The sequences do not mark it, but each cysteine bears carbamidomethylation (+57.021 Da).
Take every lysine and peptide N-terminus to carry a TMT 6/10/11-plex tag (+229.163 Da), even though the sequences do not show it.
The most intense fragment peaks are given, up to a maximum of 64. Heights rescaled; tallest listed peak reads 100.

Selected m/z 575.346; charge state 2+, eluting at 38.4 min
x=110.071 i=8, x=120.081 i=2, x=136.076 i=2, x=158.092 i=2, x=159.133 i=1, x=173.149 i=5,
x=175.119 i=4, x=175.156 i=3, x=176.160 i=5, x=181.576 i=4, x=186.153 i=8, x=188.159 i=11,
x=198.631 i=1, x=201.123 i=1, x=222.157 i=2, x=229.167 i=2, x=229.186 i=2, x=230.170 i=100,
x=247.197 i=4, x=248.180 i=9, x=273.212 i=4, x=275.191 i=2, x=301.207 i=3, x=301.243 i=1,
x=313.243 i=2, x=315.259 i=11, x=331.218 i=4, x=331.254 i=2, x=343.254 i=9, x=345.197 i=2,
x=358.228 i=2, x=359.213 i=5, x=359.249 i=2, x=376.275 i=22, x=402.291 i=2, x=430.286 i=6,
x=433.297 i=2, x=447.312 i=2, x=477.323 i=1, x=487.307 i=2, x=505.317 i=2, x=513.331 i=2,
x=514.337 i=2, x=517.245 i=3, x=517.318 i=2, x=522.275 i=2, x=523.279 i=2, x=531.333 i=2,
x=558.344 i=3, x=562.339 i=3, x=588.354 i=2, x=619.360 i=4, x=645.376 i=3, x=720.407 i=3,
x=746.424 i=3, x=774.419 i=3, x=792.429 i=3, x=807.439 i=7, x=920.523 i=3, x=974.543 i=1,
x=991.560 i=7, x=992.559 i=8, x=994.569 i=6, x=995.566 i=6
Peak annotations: 230.170 -> cleaved tag, 315.259 -> a(1), 343.254 -> b(1), 359.249 -> y(1)-NH3, 376.275 -> y(1), 402.291 -> a(2), 430.286 -> b(2), 487.307 -> y(2)-H2O, 505.317 -> y(2), 531.333 -> b(3), 562.339 -> y(3), 588.354 -> b(4), 619.360 -> y(4), 645.376 -> b(5), 720.407 -> y(5), 746.424 -> a(6), 774.419 -> b(6), 807.439 -> y(6)
Suggested sequence: LSTGGEK (prob. 0.99)
Elemental formula: C44[13C]8H90N10[15N]2O16; Calculated mass: 1148.6807 Da; Explained intensity: 54%; Precursor neutral mass: 1148.677 Da

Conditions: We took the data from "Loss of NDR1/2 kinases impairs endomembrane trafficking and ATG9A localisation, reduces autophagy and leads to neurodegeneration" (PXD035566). The sample is from Mus musculus. The study asks how loss of the kinases NDR1 and NDR2 in neurons affects brain proteostasis, endocytosis and autophagy. Hippocampi from five neuron-specific Ndr1/2 double knockout mice and five control littermates at postnatal day 20 were TMT 10-plex labelled and analysed for total proteome and phosphoproteome. Only two runs are deposited: one high-pH fraction of the total proteome acquired with two fragmentation methods. The digest was prepared with trypsin. These are HCD spectra acquired on Orbitrap Eclipse.